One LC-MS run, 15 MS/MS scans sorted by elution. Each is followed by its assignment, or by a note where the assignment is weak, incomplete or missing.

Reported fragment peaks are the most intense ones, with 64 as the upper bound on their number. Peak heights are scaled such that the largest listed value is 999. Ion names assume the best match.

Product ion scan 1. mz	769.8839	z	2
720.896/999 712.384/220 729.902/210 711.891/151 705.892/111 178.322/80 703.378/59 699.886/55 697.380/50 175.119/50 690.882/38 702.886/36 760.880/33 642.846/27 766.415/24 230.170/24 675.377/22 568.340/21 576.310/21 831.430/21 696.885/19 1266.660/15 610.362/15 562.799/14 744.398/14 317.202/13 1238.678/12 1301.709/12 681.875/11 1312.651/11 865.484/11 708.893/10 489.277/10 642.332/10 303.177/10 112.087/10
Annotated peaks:
mz,ion
175.119,y1
303.177,y3
489.277,y5
576.310,y6
675.377,y7
317.202,b1
610.362,b3
744.398,y8-98
831.430,y9-98
562.799,y11-98(2+)
766.415,b5-98
865.484,b6-98
720.896,precursor-98(2+)
760.880,precursor-18(2+)
112.087,Imm-R-17
230.170,whole tag
Candidate peptides:
  [TMT6plex]-SHRSS[Phospho]VSSVGAR (fairly high)
  [TMT6plex]-SHRS[Phospho]SVSSVGAR (very low)
Formula: C56[13C]4H105N21[15N]O23P; Mass error: -2.1 ppm; Organism: Mus musculus; Order taken from the database: H2-R3, S4-S5, S8-V9, G10-A11

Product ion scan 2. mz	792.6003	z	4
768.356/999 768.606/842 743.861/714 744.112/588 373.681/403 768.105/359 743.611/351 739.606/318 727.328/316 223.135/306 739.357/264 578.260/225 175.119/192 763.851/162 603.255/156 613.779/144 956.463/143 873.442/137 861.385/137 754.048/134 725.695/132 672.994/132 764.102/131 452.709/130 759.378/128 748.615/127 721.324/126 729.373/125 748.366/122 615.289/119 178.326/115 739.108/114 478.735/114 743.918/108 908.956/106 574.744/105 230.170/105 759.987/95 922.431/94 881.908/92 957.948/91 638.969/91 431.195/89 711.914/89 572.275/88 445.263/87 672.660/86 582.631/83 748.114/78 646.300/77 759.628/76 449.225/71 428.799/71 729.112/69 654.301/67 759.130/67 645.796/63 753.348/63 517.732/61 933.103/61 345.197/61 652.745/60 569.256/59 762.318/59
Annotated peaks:
mz,ion
175.119,y1
445.263,y4
223.135,y4(2+)
373.681,y7(2+)
861.385,y8
431.195,y8(2+)
345.197,b1
654.301,b9(2+)
572.275,b14(3+)
922.431,b15(2+)
615.289,b15(3+)
957.948,b16(2+)
638.969,b16(3+)
578.260,y12-98(2+)
613.779,y13-98(2+)
881.908,y19-98(2+)
956.463,b7-98
478.735,b7-98(2+)
873.442,b15-98(2+)
908.956,b16-98(2+)
768.105,precursor-98(4+)
230.170,whole tag
768.356,precursor-98(4+) iso1
768.606,precursor-98(4+) iso2
Candidate peptides:
  [TMT6plex]-DGAERES[Phospho]PRPPAAAEAPAGS[Phospho]DGEDGGRR (fairly high)
Formula: C118[13C]4H198N41[15N]O53P2; Mass error: +1.6 ppm; Organism: Mus musculus; Order taken from the database: G2-R9, P10-A14, P17-S20, G22-D24, G25-R27

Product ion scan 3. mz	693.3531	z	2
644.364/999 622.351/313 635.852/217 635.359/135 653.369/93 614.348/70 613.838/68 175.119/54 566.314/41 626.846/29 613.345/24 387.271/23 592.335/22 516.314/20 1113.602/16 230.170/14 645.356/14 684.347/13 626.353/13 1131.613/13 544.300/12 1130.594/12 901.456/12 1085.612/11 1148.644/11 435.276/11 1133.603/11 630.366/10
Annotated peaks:
mz,ion
175.119,y1
387.271,y3
516.314,y4
645.356,y5
901.456,b6-98
1113.602,b8-98
644.364,precursor-98(2+)
684.347,precursor-18(2+)
230.170,whole tag
Candidate peptides:
  [TMT6plex]-S[Phospho]TSREELVR (low)
  [TMT6plex]-STS[Phospho]REELVR (very low)
  [TMT6plex]-ST[Phospho]SREELVR (very low)
Organism: Mus musculus

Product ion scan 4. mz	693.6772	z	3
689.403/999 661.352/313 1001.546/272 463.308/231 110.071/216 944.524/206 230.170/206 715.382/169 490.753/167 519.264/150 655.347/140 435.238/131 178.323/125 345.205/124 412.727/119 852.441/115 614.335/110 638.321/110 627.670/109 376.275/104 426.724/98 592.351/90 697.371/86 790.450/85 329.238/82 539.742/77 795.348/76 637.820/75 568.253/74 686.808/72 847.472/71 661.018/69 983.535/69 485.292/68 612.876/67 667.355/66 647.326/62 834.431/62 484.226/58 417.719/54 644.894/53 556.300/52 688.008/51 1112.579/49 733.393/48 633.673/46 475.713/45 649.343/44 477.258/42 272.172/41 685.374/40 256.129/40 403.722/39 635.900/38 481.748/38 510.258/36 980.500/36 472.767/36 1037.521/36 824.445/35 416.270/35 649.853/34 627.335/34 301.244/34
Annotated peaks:
mz,ion
376.275,y1
463.308,y2
592.351,y3
689.403,y4
345.205,y4(2+)
790.450,y5
847.472,y6
944.524,y7
472.767,y7(2+)
1001.546,y8
329.238,b1
416.270,b2
475.713,b6(2+)
539.742,b7(2+)
568.253,b8(2+)
983.535,y8-18
1112.579,y9-17
556.300,y9-18(2+)
485.292,b3-98
614.335,b4-98
715.382,b5-98
795.348,b5-18
852.441,b6-98
426.724,b6-98(2+)
980.500,b7-98
490.753,b7-98(2+)
1037.521,b8-98
519.264,b8-98(2+)
686.808,b11-18(2+)
301.244,a1
661.018,precursor-98(3+)
256.129,internal PGT
110.071,Imm-H
230.170,whole tag
Candidate peptides:
  [TMT6plex]-VSS[Phospho]ETHQGPGTPESK[TMT6plex] (fairly high)
Formula: C79[13C]8H142N21[15N]2O33P; Mass error: +0.5 ppm; Organism: Mus musculus; Order taken from the database: S3-H6

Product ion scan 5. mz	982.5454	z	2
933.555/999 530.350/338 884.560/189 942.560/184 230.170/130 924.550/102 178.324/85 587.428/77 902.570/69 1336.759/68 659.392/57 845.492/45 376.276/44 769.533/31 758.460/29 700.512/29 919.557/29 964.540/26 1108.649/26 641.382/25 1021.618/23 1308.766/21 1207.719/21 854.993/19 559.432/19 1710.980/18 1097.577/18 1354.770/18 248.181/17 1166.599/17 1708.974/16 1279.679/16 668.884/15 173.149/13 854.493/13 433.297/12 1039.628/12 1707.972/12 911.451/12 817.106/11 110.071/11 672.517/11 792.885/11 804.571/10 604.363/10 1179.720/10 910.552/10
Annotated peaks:
mz,ion
376.276,y1
433.297,y2
530.350,y3
659.392,y4
758.460,y5
845.492,y6
1097.577,y8
587.428,b1
700.512,b2
641.382,y4-18
1166.599,y9-98
1279.679,y10-98
769.533,b3-98
884.560,b4-98
1021.618,b5-98
1108.649,b6-98
1207.719,b7-98
604.363,b7-98(2+)
1336.759,b8-98
668.884,b8-98(2+)
559.432,a1
672.517,a2
933.555,precursor-98(2+)
110.071,Imm-H
230.170,whole tag
Candidate peptides:
  [TMT6plex]-K[TMT6plex]LS[Phospho]DHSVEPGK[TMT6plex] (fairly high)
  [TMT6plex]-K[TMT6plex]LSDHS[Phospho]VEPGK[TMT6plex] (very low)
Formula: C75[13C]12H146N18[15N]3O27P; Mass error: +0.7 ppm; Organism: Mus musculus; Order taken from the database: D4-H5

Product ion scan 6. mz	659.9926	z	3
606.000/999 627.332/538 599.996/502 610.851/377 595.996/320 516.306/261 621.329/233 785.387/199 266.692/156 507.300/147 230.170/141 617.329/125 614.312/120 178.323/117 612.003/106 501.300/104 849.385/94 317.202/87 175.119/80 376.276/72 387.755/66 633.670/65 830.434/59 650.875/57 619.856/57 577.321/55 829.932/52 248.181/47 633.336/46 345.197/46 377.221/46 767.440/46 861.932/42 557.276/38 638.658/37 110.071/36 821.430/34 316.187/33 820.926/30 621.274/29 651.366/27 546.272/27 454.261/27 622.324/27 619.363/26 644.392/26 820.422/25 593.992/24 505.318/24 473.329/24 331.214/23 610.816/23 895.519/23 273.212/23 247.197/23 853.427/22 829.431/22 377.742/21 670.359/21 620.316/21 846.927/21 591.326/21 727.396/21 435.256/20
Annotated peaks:
mz,ion
175.119,y1
266.692,y2(2+)
331.214,y3(2+)
387.755,y4(2+)
345.197,b1
621.274,b3
849.385,b5
644.392,y3-17
516.306,y7-98(2+)
557.276,b3-64
670.359,b4-64
785.387,b5-64
317.202,a1
627.332,precursor-98(3+)
638.658,precursor-64(3+)
230.170,whole tag
Candidate peptides:
  [TMT6plex]-DM[Oxidation]ELDTS[Phospho]SIEK[TMT6plex]R (very low)
  [TMT6plex]-DM[Oxidation]ELDTSS[Phospho]IEK[TMT6plex]R (very low)
  [TMT6plex]-DM[Oxidation]ELDT[Phospho]SSIEK[TMT6plex]R (very low)
Organism: Mus musculus

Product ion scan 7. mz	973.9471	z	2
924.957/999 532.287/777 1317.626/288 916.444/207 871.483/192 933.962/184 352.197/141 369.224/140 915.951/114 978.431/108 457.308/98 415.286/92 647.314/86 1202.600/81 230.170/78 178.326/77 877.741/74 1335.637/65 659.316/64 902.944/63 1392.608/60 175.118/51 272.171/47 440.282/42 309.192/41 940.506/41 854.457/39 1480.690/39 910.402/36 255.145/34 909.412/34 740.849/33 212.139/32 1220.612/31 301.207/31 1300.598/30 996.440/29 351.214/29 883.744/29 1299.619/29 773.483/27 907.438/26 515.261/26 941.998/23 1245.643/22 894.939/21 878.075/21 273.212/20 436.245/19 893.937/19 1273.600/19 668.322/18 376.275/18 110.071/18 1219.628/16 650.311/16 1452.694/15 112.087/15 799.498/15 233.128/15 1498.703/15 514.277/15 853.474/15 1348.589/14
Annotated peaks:
mz,ion
175.118,y1
272.171,y2
369.224,y3
532.287,y4
647.314,y5
909.412,y7
301.207,b1
457.308,b2
871.483,b6
255.145,y2-17
351.214,y3-18
352.197,y3-17
514.277,y4-18
515.261,y4-17
978.431,y8-98
1392.608,y12-98
440.282,b2-17
853.474,b6-18
854.457,b6-17
940.506,b7-98
1202.600,b9-98
1317.626,b10-98
659.316,b10-98(2+)
1480.690,b11-98
740.849,b11-98(2+)
273.212,a1
924.957,precursor-98(2+)
112.087,Imm-R-17
230.170,whole tag
Candidate peptides:
  [TMT6plex]-ARPTTDS[Phospho]FDDYPPR (high)
Formula: C79[13C]4H125N21[15N]O30P; Mass error: +1.1 ppm; Organism: Mus musculus; Order taken from the database: P3-D6, F8-D9

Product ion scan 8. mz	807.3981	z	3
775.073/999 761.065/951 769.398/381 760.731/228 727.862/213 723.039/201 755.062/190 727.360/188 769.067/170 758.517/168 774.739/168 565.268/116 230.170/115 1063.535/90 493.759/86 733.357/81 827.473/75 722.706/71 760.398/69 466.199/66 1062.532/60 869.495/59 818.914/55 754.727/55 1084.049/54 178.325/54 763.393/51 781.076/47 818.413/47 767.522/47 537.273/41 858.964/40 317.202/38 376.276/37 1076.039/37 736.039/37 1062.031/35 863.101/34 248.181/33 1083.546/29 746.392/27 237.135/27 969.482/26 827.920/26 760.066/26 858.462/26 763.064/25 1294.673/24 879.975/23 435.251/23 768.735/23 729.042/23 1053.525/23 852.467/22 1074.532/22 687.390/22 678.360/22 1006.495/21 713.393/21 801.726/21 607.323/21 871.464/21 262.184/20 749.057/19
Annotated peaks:
mz,ion
687.390,y6
317.202,b1
466.199,b2
565.268,b3
733.357,b5
493.759,b7(2+)
727.360,b12(2+)
869.495,y8-98
435.251,y8-98(2+)
969.482,b7-17
818.413,b14-98(2+)
537.273,a3
774.739,precursor-98(3+)
801.726,precursor-17(3+)
230.170,whole tag
727.862,b12(2+) iso1
818.914,b14-98(2+) iso1
Candidate peptides:
  [TMT6plex]-SC[Methylthio]VPAPRPSAPDLS[Phospho]PTRTGR (fairly high)
Formula: C95[13C]4H168N30[15N]O33PS2; Mass error: +0.8 ppm; Order taken from the database: P4-A5, P6-R7, P8-D12, L13-S14, P15-R20

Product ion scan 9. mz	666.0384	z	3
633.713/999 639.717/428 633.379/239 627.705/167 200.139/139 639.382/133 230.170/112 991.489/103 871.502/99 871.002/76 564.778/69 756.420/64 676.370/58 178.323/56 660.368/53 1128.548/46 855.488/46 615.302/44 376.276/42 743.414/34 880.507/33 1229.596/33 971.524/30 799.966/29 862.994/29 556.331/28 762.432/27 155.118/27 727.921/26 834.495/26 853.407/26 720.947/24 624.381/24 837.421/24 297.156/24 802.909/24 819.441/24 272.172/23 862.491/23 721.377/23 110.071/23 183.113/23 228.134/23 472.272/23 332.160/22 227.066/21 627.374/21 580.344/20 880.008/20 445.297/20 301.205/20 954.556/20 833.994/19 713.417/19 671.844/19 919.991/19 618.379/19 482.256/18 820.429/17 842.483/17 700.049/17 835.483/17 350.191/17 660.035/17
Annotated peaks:
mz,ion
376.276,y1
350.191,y3(2+)
301.205,b1
472.272,b3
756.420,b7
855.488,b8
954.556,b9
445.297,y2-98
633.379,precursor-98(3+)
660.035,precursor-18(3+)
660.368,precursor-17(3+)
230.170,whole tag
Candidate peptides:
  [TMT6plex]-AGNLGGGVVTIERS[Phospho]K[TMT6plex] (fairly high)
Formula: C77[13C]8H149N22[15N]2O28P; Mass error: +0.7 ppm; Organism: Mus musculus; Order taken from the database: G2-N3, L4-G7, T10-E12, R13-S14

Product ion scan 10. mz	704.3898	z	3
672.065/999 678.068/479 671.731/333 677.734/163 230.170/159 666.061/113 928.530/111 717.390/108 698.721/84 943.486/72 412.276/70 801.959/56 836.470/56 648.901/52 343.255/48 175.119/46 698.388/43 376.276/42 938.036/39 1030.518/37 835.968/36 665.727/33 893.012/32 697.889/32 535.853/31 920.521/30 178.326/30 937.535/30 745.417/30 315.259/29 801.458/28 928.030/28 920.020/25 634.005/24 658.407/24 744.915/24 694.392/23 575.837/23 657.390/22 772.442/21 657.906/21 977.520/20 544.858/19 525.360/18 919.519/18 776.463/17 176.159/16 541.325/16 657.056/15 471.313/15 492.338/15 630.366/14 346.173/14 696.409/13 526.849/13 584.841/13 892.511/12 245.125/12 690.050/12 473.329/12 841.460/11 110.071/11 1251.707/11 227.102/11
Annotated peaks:
mz,ion
175.119,y1
717.390,y7
943.486,y9
1030.518,y10
694.392,y11(2+)
744.915,y12(2+)
801.458,y13(2+)
343.255,b1
541.325,b5(2+)
584.841,b6(2+)
697.889,b8(2+)
245.125,y2-17
346.173,y3-17
835.968,y14-98(2+)
412.276,b2-98
525.360,b3-98
492.338,b5-98(2+)
535.853,b6-98(2+)
575.837,b6-18(2+)
648.901,b8-98(2+)
776.463,b11-98(2+)
315.259,a1
671.731,precursor-98(3+)
698.388,precursor-18(3+)
698.721,precursor-17(3+)
230.170,whole tag
745.417,y12(2+) iso1
836.470,y14-98(2+) iso1
Candidate peptides:
  [TMT6plex]-LS[Phospho]ITK[TMT6plex]SPEPSAVTSR (high)
Formula: C83[13C]8H158N21[15N]2O31P; Mass error: +1.7 ppm; Organism: Mus musculus; Order taken from the database: P7-E8, P9-S14

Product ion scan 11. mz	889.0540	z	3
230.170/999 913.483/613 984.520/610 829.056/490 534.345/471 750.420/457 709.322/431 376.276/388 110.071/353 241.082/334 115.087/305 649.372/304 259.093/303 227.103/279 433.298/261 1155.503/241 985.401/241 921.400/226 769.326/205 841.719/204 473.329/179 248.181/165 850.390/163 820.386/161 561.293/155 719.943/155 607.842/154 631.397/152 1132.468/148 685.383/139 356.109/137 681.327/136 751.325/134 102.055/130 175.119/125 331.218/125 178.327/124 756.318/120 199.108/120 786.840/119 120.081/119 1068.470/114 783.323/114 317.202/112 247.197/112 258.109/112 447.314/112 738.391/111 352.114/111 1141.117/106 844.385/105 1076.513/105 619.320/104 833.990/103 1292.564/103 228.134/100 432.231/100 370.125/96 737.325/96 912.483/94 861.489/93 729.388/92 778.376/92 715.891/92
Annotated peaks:
mz,ion
376.276,y1
433.298,y2
534.345,y3
649.372,y4
750.420,y5
913.483,y6
984.520,y7
561.293,y8(2+)
317.202,b1
709.322,b5
985.401,b7
1132.468,b8
921.400,b7-64
1068.470,b8-64
1155.503,b9-64
681.327,a5
102.055,Imm-E
110.071,Imm-H
120.081,Imm-F
230.170,whole tag
Candidate peptides:
  [TMT6plex]-SC[Methylthio]SGVM[Oxidation]EFSTS[Phospho]GHAYTDTGK[TMT6plex] (low)
  [TMT6plex]-SC[Methylthio]SGVM[Oxidation]EFS[Phospho]TSGHAYTDTGK[TMT6plex] (very low)
  [TMT6plex]-SC[Methylthio]SGVM[Oxidation]EFST[Phospho]SGHAYTDTGK[TMT6plex] (very low)
Organism: Mus musculus

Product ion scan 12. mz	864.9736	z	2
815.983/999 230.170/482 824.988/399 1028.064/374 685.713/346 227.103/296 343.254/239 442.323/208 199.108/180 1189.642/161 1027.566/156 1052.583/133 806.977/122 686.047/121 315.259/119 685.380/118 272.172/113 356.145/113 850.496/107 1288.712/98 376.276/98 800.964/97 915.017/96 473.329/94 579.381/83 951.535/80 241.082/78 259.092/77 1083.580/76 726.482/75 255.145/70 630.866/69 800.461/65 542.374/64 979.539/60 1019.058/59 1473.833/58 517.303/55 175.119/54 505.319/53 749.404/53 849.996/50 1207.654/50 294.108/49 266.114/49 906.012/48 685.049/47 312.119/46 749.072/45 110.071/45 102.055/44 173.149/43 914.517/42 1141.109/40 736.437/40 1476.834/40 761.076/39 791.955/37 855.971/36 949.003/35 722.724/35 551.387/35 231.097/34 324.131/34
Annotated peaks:
mz,ion
175.119,y1
272.172,y2
343.254,b1
442.323,b2
579.381,b3
255.145,y2-17
951.535,y9-98
1052.583,y10-98
1189.642,y11-98
1288.712,y12-98
517.303,b8-98(2+)
630.866,b10-98(2+)
315.259,a1
551.387,a3
815.983,precursor-98(2+)
855.971,precursor-18(2+)
110.071,Imm-H
230.170,whole tag
Candidate peptides:
  [TMT6plex]-LVHTGS[Phospho]LNINVPR (fairly high)
  [TMT6plex]-LVHT[Phospho]GSLNINVPR (very low)
Formula: C70[13C]4H127N21[15N]O23P; Mass error: +2.3 ppm; Organism: Mus musculus; Order taken from the database: T4-V11

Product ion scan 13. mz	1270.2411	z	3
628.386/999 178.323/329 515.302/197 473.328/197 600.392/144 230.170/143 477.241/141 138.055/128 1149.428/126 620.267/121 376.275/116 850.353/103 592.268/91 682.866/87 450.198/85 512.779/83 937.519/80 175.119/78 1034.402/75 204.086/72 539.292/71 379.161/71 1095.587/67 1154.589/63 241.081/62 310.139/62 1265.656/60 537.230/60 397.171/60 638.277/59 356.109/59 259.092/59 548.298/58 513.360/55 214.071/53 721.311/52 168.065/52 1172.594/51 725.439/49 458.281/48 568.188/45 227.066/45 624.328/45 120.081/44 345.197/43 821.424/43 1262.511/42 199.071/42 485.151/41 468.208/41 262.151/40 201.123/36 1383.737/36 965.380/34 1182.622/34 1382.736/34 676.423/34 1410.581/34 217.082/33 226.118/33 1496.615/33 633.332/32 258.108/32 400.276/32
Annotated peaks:
mz,ion
175.119,y1
262.151,y2
477.241,y4
592.268,y5
721.311,y6
850.353,y7
965.380,y8
345.197,b1
458.281,b2
515.302,b3
628.386,b4
725.439,b5
937.519,b7
1095.587,b9
1182.622,b10
1382.736,b12
1034.402,y9-98
1149.428,y10-98
1262.511,y11-98
1496.615,y13-98
1265.656,b11-18
600.392,a4
199.071,internal SE-18
201.123,internal TV
217.082,internal SE
241.081,internal EE-18
259.092,internal EE
310.139,internal PPD
397.171,internal PPDS
468.208,internal PPDSA
120.081,Imm-F
230.170,whole tag
1383.737,b12 iso1
Candidate peptides:
  [TMT6plex]-DLGLPPDSASTVLSSELESSSFIDS[Phospho]DEEDNTSR (high)
Formula: C152[13C]4H248N38[15N]O69P; Mass error: +2.0 ppm; Organism: Mus musculus; Order taken from the database: P6-D7, S8-A9, T11-V12, L13-S25, N30-T31

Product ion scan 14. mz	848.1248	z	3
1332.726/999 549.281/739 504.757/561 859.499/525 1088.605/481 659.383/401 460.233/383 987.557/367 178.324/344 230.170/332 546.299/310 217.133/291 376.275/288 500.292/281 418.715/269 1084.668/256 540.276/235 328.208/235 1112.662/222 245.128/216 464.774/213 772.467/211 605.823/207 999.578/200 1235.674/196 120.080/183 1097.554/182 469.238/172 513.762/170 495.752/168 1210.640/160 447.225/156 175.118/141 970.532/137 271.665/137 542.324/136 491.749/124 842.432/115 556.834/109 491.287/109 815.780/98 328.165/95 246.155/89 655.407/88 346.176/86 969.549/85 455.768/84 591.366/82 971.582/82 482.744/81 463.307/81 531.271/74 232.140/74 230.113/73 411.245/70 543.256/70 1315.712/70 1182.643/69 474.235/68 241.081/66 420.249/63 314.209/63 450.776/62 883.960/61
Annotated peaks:
mz,ion
175.118,y1
232.140,y2
546.299,y5
659.383,y6
772.467,y7
859.499,y8
987.557,y9
1088.605,y10
1235.674,y11
1332.726,y12
513.762,b7(2+)
1097.554,b8
549.281,b8(2+)
1210.640,b9
605.823,b9(2+)
842.432,b13(2+)
969.549,y9-18
970.532,y9-17
542.324,b3-98
271.665,b3-98(2+)
655.407,b4-98
328.208,b4-98(2+)
418.715,b5-18(2+)
469.238,b6-18(2+)
464.774,b7-98(2+)
504.757,b7-18(2+)
999.578,b8-98
500.292,b8-98(2+)
540.276,b8-18(2+)
1112.662,b9-98
556.834,b9-98(2+)
1182.643,a9
217.133,internal PF-28
230.113,internal TQ
245.128,internal PF
314.209,internal SIL
328.165,internal PFT-18
346.176,internal PFT
474.235,internal PFTQ
120.080,Imm-F
230.170,whole tag
Candidate peptides:
  [TMT6plex]-RSS[Phospho]LTTAALPFTQSILSQVGR (low)
  [TMT6plex]-RS[Phospho]SLTTAALPFTQSILSQVGR (very low)
Organism: Mus musculus

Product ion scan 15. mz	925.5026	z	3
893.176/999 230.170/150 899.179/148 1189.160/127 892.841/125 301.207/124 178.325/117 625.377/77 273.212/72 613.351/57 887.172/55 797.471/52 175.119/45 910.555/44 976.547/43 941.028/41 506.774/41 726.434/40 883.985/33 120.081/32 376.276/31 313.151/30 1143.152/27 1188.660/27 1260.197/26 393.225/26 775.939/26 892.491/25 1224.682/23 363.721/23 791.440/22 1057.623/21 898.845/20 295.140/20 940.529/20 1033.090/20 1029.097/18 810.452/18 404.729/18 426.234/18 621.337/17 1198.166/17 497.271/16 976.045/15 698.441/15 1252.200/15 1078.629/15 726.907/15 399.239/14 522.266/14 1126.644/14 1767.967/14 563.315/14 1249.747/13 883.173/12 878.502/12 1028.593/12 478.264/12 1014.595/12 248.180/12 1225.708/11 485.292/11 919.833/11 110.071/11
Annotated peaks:
mz,ion
175.119,y1
393.225,y3
522.266,y4
621.337,y5
791.440,y7
892.491,y8
1249.747,y9
625.377,y9(2+)
775.939,y12(2+)
301.207,b1
485.292,b3
613.351,b4
726.434,b5
797.471,b6
910.555,b7
1057.623,b8
810.452,y13-98(2+)
883.985,y14-98(2+)
940.529,y15-98(2+)
976.045,y16-98(2+)
1188.660,y20-98(2+)
1126.644,b9-98
1225.708,b10-98
1028.593,b16-98(2+)
273.212,a1
698.441,a5
892.841,precursor-98(3+)
919.833,precursor-17(3+)
295.140,internal PSQ-18
313.151,internal PSQ
426.234,internal PSQL
497.271,internal PSQLA
120.081,Imm-F
230.170,whole tag
941.028,y15-98(2+) iso1
1029.097,b16-98(2+) iso1
Candidate peptides:
  [TMT6plex]-APSQLALFS[Phospho]VSDK[TMT6plex]TGLVEFAR (fairly high)
Formula: C117[13C]8H203N28[15N]2O38P; Mass error: +1.4 ppm; Organism: Mus musculus; Order taken from the database: P2-S3, V10-D12, G15-L16, F19-A20

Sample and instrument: The sample was prepared from Mus musculus. Sample conditions: strain: C57BL/6J; material: quadriceps muscle; extract: TiO2 phosphopeptide enrichment (acetyl-lysine flow-through); sex: male; mixed groups: young, aged, aged + Corylin, pooled reference. enzyme=trypsin. These spectra were measured on Orbitrap Fusion Lumos.